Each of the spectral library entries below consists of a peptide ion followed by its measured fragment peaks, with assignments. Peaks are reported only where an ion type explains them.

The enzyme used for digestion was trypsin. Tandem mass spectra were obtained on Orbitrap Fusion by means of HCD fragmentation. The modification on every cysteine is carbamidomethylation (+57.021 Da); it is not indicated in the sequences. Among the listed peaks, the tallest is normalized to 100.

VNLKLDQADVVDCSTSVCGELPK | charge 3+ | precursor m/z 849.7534
129.1017 12 y1-H2O
133.0427 10 immonium C(cam)
147.1123 11 y1
187.1077 10 SV internal
214.1189 28 b2
215.1026 7 DV internal
226.1539 13 y2-H2O
244.1654 73 y2
276.0648 13 DC internal
314.1712 9 DVV internal
327.2023 11 b3
347.1012 14 CGE internal
357.2511 29 y3
460.1859 10 CGEL internal
490.7559 8 b9-NH3²⁺
499.2687 43 b9²⁺
543.3143 22 y5
548.8018 12 b10²⁺
568.3835 14 b5
683.4091 17 b6
703.3455 72 y6
802.4189 36 y7
811.4672 12 b7
882.4979 14 b8
889.4483 55 y8
980.5064 9 b9-NH3
990.4921 48 y9
997.5327 100 b9
1077.5217 39 y10
1079.5619 16 b10-NH3
1096.6039 55 b10
1195.6604 14 b11
1237.5499 28 y11
1310.6854 13 b12
1352.5881 46 y12
1451.6528 9 y13
Conf.: 0.99